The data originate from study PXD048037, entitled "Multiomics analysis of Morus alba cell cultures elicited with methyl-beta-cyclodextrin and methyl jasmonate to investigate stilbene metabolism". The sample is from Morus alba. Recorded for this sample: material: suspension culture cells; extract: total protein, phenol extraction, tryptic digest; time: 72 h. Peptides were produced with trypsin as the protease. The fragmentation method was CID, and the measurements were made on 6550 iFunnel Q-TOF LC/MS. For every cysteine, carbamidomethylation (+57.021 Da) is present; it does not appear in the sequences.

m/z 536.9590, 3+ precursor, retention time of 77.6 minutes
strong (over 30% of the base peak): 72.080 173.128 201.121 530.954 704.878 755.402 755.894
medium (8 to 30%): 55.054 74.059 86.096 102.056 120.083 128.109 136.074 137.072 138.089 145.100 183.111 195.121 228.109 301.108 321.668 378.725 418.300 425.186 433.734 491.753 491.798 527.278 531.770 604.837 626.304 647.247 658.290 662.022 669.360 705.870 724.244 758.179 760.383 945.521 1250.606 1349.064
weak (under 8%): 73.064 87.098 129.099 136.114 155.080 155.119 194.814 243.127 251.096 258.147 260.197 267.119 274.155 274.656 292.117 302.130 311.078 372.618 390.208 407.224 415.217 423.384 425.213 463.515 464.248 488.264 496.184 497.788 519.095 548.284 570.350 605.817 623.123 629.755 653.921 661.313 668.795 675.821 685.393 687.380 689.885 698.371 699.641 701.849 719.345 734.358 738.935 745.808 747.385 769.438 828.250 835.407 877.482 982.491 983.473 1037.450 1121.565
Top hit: no reliable match
Observed mass: 1607.855 Da